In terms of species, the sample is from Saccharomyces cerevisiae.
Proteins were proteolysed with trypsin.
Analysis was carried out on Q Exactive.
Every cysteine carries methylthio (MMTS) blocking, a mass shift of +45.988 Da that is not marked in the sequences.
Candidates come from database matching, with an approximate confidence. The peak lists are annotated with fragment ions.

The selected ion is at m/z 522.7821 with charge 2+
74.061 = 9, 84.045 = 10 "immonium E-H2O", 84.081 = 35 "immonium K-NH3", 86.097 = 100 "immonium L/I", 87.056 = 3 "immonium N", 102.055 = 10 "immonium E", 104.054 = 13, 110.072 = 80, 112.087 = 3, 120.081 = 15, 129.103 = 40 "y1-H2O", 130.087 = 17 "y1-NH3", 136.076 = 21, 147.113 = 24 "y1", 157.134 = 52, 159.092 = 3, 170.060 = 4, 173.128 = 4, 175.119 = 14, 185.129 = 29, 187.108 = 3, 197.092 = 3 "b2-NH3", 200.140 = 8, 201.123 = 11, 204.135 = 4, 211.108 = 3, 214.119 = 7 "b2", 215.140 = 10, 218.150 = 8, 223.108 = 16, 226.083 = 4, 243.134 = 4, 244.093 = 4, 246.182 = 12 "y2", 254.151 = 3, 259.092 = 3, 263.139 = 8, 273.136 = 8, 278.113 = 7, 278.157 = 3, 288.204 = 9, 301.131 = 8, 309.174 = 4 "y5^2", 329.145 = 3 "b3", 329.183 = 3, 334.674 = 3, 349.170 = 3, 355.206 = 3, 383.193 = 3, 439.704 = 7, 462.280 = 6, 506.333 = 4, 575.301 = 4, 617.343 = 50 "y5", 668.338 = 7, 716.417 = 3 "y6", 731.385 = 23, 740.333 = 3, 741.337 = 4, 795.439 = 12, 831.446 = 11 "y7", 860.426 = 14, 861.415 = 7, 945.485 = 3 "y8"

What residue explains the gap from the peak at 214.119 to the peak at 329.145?
The difference is 115.026, which corresponds to aspartate (D), residue mass 115.027.

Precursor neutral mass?
The value is 1043.550 Da, the product of (m/z − 1.00728) and 2.

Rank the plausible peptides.
#1 VNDVEELVK	99%

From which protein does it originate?
DNA polymerase epsilon catalytic subunit A (POL2, P21951), residues 149 to 157.

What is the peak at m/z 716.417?
The peak at m/z 716.417 is the ion y6, which here means the last 6 residues (VEELVK), charge 1+.

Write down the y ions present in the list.
y1, y2, y5, y6, y7 and y8.